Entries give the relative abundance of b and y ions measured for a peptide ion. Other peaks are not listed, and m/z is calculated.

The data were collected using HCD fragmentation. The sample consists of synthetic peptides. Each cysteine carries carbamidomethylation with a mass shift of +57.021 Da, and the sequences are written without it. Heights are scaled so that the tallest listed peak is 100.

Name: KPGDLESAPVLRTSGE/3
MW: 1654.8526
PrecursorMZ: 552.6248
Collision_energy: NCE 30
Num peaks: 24
148.060 5 y1+
205.082 5 y2+
226.155 5 b2+
292.114 2 y3+
364.185 4 b7++
398.203 3 b4+
399.703 2 b8++
429.738 100 y8++
448.230 3 b9++
465.256 3 y9++
511.287 7 b5+
549.263 15 y5+
632.356 4 b12++
640.330 9 b6+
662.347 58 y6+
726.396 4 b14++
727.362 24 b7+
754.907 4 b15++
761.415 27 y7+
798.399 53 b8+
858.468 72 y8+
895.452 3 b9+
929.505 2 y9+
994.520 3 b10+

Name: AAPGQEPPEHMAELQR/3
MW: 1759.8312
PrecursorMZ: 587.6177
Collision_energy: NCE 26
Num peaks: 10
143.081 11 b2+
442.724 11 y7++
604.298 100 y10++
616.341 17 y5+
668.819 11 y11++
732.849 11 y12++
747.382 11 y6+
761.359 56 y13++
809.886 67 y14++
1207.589 6 y10+

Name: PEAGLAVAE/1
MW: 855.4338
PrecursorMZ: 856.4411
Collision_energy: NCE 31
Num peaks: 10
148.060 3 y1+
219.098 5 y2+
227.103 31 b2+
298.140 46 b3+
318.166 2 y3+
355.161 28 b4+
468.245 42 b5+
539.282 100 b6+
638.351 30 b7+
709.388 14 b8+

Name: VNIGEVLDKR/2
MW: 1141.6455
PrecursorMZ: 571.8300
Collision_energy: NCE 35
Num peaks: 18
175.119 17 y1+
214.119 77 b2+
303.214 61 y2+
315.700 2 y5++
327.203 4 b3+
380.222 1 y6++
384.224 2 b4+
408.732 9 y7++
418.241 5 y3+
465.274 17 y8++
513.267 2 b5+
522.296 14 y9++
531.325 12 y4+
630.393 20 y5+
759.436 15 y6+
816.457 100 y7+
929.541 40 y8+
1043.584 8 y9+

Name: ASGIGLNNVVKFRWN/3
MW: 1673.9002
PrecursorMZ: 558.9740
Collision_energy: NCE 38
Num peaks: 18
133.061 12 y1+
159.076 35 b2+
216.098 9 b3+
425.240 8 y6++
475.241 23 y3+
531.796 8 y8++
588.817 32 y9++
622.310 55 y4+
645.359 12 y10++
673.870 90 y11++
730.412 6 y12++
750.405 70 y5+
758.923 10 y13++
849.473 100 y6+
948.541 27 y7+
1062.584 21 y8+
1176.627 25 y9+
1346.733 6 y11+

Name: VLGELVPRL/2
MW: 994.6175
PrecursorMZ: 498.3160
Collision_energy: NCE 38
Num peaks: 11
132.102 3 y1+
213.160 13 b2+
270.181 5 b3+
385.256 20 y3+
399.224 3 b4+
484.324 19 y4+
597.408 25 y5+
708.429 2 b7+
726.451 7 y6+
783.472 100 y7+
896.556 15 y8+